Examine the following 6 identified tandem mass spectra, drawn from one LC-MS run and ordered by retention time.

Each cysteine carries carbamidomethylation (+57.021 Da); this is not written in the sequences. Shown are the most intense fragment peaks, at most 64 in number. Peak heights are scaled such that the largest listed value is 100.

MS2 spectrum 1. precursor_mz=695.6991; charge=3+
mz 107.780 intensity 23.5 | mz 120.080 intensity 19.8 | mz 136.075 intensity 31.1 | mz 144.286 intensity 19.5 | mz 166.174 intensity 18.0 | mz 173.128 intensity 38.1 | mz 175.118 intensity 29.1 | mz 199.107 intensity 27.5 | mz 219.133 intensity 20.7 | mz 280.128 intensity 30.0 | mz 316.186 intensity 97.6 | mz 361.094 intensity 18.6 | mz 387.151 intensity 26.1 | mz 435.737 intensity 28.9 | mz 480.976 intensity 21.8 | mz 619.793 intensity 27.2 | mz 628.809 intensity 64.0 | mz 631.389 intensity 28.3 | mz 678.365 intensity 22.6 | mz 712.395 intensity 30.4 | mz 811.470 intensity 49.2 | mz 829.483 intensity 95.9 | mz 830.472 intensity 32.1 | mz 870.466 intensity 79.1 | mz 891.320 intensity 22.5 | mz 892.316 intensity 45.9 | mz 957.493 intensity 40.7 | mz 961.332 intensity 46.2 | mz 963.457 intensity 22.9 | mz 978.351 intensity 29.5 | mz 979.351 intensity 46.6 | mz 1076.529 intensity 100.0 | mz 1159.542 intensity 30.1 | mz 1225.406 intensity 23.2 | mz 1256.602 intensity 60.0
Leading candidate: KGTGVVTSVPSDSPDDIAALR 90%
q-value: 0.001
Protein's organism: Homo sapiens
Neutral mass: 2084.075 Da
Assigned peaks: y1 at 175.118 | internal PSDS at 387.151 | y8(2+) at 435.737 | y12-18(2+) at 619.793 | y12(2+) at 628.809 | b8-18 at 712.395 | b9-18 at 811.470 | b9 at 829.483 | y8 at 870.466 | y9 at 957.493 | y11 at 1159.542 | y12 at 1256.602

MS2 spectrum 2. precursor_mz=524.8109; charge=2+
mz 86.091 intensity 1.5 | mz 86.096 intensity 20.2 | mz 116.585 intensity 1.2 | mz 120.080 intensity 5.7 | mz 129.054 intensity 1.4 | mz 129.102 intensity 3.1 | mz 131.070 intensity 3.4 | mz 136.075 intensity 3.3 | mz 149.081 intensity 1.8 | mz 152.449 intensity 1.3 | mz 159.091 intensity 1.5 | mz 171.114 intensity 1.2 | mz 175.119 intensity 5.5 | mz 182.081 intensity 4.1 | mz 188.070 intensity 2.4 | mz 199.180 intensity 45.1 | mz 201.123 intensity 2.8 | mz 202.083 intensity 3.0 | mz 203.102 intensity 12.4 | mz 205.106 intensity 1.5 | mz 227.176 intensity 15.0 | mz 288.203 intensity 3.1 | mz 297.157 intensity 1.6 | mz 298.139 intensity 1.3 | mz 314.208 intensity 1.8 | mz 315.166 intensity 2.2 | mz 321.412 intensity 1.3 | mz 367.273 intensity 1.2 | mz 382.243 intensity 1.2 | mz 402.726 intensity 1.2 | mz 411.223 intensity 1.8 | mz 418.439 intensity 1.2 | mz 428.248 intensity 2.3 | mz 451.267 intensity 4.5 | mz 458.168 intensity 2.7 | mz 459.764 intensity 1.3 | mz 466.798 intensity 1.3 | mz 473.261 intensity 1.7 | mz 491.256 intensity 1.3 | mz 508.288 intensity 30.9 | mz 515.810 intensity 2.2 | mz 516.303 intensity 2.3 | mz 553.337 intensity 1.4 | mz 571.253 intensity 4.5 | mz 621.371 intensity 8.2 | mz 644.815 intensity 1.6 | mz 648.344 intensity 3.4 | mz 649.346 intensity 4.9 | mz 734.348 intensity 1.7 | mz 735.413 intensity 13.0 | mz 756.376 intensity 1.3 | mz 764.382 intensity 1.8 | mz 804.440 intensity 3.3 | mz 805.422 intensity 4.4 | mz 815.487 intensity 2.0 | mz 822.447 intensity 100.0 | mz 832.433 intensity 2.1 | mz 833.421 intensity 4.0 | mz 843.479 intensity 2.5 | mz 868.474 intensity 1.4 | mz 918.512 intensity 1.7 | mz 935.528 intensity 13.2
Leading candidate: LLSNLGYLR 99%
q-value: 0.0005
Protein's organism: Homo sapiens
Neutral mass: 1047.607 Da
Assigned peaks: immonium L/I at 86.096 | immonium Y at 136.075 | internal LG at 171.114 | y1 at 175.119 | a2 at 199.180 | internal LS at 201.123 | internal SN at 202.083 | b2 at 227.176 | y2 at 288.203 | internal LSN-18 at 297.157 | b3 at 314.208 | internal LSN at 315.166 | b4-17 at 411.223 | b4 at 428.248 | y3 at 451.267 | y4-17 at 491.256 | y4 at 508.288 | p-18(2+) at 515.810 | p-17(2+) at 516.303 | y5 at 621.371 | y6 at 735.413 | y7-18 at 804.440 | y7-17 at 805.422 | y7 at 822.447 | y8-17 at 918.512 | y8 at 935.528

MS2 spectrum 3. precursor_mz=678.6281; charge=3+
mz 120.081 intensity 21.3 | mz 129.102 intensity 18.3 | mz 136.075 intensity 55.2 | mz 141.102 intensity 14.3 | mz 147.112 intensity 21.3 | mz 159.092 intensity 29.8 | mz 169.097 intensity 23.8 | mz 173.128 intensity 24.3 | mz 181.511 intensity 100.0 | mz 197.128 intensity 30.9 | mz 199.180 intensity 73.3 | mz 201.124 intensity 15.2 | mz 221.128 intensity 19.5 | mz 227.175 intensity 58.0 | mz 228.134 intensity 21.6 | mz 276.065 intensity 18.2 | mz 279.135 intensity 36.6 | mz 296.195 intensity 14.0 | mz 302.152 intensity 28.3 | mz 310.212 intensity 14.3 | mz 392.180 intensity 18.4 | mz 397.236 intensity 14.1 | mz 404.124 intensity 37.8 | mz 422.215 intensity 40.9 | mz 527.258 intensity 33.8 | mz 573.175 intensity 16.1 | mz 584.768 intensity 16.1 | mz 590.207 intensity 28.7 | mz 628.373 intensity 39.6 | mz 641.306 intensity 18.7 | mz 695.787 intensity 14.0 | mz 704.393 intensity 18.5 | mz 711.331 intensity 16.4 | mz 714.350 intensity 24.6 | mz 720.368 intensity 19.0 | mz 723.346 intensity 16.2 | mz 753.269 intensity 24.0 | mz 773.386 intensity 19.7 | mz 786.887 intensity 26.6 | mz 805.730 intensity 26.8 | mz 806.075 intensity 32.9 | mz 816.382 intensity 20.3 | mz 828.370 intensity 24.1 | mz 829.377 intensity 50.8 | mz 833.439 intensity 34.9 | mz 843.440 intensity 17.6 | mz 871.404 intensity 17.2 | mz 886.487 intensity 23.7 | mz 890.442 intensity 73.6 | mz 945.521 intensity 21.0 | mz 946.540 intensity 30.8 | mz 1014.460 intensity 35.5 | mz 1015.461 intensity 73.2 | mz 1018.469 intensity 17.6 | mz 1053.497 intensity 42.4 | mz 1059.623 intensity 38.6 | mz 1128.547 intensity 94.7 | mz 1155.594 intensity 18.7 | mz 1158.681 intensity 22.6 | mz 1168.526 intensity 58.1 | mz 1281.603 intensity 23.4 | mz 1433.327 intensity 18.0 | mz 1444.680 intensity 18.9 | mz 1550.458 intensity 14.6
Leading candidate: CDQWYLDYGEENWKK 99%
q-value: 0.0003
Protein's organism: Homo sapiens
Neutral mass: 2032.862 Da
Assigned peaks: y1-18 at 129.102 | immonium Y at 136.075 | y1 at 147.112 | immonium W at 159.092 | b2 at 276.065 | internal YLD at 392.180 | b3 at 404.124 | y8(2+) at 527.258 | b4-17 at 573.175 | y9(2+) at 584.768 | b4 at 590.207 | y10(2+) at 641.306 | b5 at 753.269 | y6-17 at 816.382 | y13-17(2+) at 871.404 | y7 at 890.442 | y8 at 1053.497 | y9 at 1168.526 | y10 at 1281.603 | y11 at 1444.680

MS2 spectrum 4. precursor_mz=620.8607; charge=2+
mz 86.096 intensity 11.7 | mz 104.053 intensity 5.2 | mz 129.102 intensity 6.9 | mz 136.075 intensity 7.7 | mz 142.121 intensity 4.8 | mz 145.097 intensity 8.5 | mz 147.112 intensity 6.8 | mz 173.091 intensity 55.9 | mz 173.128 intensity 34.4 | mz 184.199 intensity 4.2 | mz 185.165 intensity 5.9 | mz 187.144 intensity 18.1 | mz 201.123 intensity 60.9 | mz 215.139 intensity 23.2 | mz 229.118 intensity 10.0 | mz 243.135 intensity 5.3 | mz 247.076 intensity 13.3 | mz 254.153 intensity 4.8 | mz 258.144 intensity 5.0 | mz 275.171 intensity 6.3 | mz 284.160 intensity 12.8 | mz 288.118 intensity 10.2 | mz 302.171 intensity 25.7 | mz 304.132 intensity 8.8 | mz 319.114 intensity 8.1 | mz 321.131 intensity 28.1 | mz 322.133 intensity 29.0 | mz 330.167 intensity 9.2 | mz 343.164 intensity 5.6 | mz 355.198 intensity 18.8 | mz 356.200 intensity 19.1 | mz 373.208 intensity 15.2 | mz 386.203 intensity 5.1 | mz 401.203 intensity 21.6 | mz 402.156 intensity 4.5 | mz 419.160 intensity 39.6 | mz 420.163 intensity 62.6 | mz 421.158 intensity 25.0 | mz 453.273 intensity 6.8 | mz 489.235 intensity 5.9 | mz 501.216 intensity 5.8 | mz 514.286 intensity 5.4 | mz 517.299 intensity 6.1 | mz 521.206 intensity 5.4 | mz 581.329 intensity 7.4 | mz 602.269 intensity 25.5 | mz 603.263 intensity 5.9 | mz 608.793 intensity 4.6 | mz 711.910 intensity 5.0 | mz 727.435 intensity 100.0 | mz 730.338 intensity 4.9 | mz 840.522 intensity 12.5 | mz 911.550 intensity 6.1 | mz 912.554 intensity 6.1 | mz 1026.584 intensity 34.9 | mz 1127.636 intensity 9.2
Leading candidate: LTDALPLLEQK 99%
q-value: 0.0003
Protein's organism: Homo sapiens
Neutral mass: 1239.707 Da
Assigned peaks: immonium L/I at 86.096 | y1-18 at 129.102 | y1 at 147.112 | a2 at 187.144 | b2 at 215.139 | y2-17 at 258.144 | y2 at 275.171 | internal TDA at 288.118 | a3 at 302.171 | b3 at 330.167 | a4 at 373.208 | y3-18 at 386.203 | b4 at 401.203 | internal PLLE at 453.273 | b5 at 514.286 | y4 at 517.299 | internal PLLEQ at 581.329 | y6 at 727.435 | y7 at 840.522 | y8 at 911.550 | y8 M+1 at 912.554 | y9 at 1026.584 | y10 at 1127.636

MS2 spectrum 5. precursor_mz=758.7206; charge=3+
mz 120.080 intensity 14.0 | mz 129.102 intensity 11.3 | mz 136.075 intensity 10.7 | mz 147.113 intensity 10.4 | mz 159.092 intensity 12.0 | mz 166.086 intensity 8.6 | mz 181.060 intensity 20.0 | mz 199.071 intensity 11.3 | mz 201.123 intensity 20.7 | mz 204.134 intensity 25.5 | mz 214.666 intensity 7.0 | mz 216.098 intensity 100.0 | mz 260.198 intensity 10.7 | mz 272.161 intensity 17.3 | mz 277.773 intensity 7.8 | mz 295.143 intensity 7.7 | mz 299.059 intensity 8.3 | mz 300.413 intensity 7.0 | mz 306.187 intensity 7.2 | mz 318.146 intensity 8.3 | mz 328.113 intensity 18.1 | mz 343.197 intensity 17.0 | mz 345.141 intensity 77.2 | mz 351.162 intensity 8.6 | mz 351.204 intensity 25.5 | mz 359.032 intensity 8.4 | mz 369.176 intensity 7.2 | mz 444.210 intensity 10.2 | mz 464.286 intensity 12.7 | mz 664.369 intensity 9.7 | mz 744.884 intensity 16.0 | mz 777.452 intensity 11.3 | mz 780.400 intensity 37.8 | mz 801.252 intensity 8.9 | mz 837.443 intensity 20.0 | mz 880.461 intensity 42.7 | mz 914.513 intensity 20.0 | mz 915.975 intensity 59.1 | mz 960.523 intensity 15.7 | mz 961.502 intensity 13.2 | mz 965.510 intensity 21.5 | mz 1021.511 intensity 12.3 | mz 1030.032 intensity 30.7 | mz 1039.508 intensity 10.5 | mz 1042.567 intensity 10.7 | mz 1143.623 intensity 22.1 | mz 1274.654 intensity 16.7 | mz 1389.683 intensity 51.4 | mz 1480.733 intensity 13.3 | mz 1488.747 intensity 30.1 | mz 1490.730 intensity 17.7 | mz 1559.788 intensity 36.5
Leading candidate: SQEVASIAVDMTQHLAEIFGK 99%
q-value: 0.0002
Protein's organism: Homo sapiens
Neutral mass: 2273.140 Da
Assigned peaks: immonium F at 120.080 | y1-18 at 129.102 | y1 at 147.113 | b2-17 at 199.071 | internal SI at 201.123 | y2 at 204.134 | b2 at 216.098 | internal ASI at 272.161 | b3-17 at 328.113 | internal ASIA at 343.197 | b3 at 345.141 | y3 at 351.204 | b4 at 444.210 | y4 at 464.286 | y6 at 664.369 | y13(2+) at 744.884 | y7 at 777.452 | y14(2+) at 780.400 | y16(2+) at 880.461 | y8 at 914.513 | y17(2+) at 915.975 | y18(2+) at 965.510 | y19-17(2+) at 1021.511 | y19(2+) at 1030.032 | y9 at 1042.567 | y10 at 1143.623 | y11 at 1274.654 | y12 at 1389.683 | y13 at 1488.747 | y14 at 1559.788

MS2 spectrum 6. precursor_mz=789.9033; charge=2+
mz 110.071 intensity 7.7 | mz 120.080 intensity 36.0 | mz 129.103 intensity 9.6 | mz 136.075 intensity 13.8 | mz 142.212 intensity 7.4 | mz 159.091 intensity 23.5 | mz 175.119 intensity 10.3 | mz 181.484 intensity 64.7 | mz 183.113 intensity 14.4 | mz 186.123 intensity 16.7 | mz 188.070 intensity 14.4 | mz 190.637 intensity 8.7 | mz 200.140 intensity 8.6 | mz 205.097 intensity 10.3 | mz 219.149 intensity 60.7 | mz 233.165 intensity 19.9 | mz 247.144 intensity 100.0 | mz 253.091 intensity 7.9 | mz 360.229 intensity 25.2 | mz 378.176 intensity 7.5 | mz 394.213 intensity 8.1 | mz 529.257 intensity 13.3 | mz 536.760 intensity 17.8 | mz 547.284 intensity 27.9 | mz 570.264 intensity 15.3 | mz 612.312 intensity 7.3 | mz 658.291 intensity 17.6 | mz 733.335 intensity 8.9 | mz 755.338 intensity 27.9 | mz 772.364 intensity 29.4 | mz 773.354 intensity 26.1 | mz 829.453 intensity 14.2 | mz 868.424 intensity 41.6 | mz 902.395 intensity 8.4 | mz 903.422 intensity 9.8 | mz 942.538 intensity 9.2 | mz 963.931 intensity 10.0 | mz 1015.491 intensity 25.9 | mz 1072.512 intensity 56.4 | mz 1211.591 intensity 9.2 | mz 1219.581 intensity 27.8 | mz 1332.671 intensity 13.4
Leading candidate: FVIFPIEYHDIW 99%
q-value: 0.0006
Protein's organism: Homo sapiens
Neutral mass: 1577.792 Da
Assigned peaks: immonium H at 110.071 | immonium F at 120.080 | immonium Y at 136.075 | immonium W at 159.091 | y1 at 205.097 | a2 at 219.149 | b2 at 247.144 | internal HD at 253.091 | b3 at 360.229 | y8(2+) at 536.760 | y4 at 570.264 | y5 at 733.335 | internal PIEYHD at 755.338 | y8 at 1072.512 | y9 at 1219.581 | y10 at 1332.671

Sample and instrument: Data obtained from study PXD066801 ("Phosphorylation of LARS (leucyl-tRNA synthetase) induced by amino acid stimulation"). Sample origin: Homo sapiens. Conditions of this sample: strain: HEK293T; material: cells; genotype: overexpression of FLAG-tagged LARS; extract: anti-FLAG affinity purification, in-gel digest of LARS band. Enzyme: trypsin. The mass spectrometer was Orbitrap Eclipse.